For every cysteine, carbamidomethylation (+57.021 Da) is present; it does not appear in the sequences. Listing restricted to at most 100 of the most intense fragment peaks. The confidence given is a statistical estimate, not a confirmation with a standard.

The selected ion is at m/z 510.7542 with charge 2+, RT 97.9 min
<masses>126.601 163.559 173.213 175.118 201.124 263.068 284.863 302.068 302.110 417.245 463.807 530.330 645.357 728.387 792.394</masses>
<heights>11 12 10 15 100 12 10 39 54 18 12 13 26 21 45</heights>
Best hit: DIM(ox)DILER
How sure: 0.98
Formula: C42H73N11O16S
Monoisotopic mass: 1019.4957 Da
Precursor mass error: -1.9 ppm
Backbone bonds with an ion: 5 of 7
Interpreted peaks: y1 at 175.12, y3 at 417.25, y4 at 530.33, y5 at 645.36, y6 at 792.39, a2 at 201.12, M(ox)D internal at 263.07

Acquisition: Experimental condition: organism: Liquorilactobacillus hordei; strain: TMW 1.1822; material: whole culture cells; treatment: none (single culture); time: 10 hour; medium: water kefir medium. Proteolytic enzyme: trypsin. Instrument and fragmentation method: Q Exactive HF, HCD.